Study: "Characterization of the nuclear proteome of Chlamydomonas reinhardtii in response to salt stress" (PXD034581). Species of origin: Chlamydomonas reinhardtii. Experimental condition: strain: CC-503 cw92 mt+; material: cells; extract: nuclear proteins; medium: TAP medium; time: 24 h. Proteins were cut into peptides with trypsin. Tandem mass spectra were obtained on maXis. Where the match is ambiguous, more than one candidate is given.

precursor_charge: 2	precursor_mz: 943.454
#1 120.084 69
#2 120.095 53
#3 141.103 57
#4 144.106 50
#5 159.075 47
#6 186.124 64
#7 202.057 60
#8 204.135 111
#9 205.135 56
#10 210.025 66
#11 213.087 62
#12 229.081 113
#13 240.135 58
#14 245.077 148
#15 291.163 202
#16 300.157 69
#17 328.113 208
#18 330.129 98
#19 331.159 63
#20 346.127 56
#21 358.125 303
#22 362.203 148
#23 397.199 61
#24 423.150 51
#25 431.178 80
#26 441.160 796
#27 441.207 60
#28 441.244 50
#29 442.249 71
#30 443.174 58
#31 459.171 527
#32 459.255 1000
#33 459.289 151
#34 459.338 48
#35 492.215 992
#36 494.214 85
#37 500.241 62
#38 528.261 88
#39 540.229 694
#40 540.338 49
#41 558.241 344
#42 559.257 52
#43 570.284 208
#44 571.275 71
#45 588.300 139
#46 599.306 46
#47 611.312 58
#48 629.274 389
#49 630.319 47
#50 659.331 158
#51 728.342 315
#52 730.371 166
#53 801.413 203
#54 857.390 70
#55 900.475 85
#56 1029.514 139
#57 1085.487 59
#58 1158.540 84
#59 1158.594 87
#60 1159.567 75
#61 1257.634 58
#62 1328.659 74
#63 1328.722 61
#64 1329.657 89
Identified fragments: 204.135 -> y2+, 291.163 -> y3+, 362.203 -> y4+, 459.255 -> y5+, 588.300 -> y6+, 659.331 -> y7+, 730.371 -> y8+, 801.413 -> y9+, 900.475 -> y10+, 1029.514 -> y11+, 1257.634 -> y13+, 1328.659 -> y14+, 229.081 -> b2+, 358.125 -> b3+, 459.171 -> b4+, 558.241 -> b5+, 629.274 -> b6+, 728.342 -> b7+, 857.390 -> b8+, 1085.487 -> b10+, 186.124 -> y2-H2O+, 441.244 -> y5-H2O+, 570.284 -> y6-H2O+, 571.275 -> y6-NH3+, 441.160 -> b4-H2O+, 540.229 -> b5-H2O+, 330.129 -> a3+, 431.178 -> a4+, 159.075 -> internal AS, 245.077 -> internal DE, 300.157 -> internal AVE, 1329.657 -> y14+ isotope
Hits:
1) [Acetyl]-ADETVAVEEVAAAEPASGK (99%)
Share of listed intensity explained: 69%; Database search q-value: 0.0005; Neutral mass: 1884.893 Da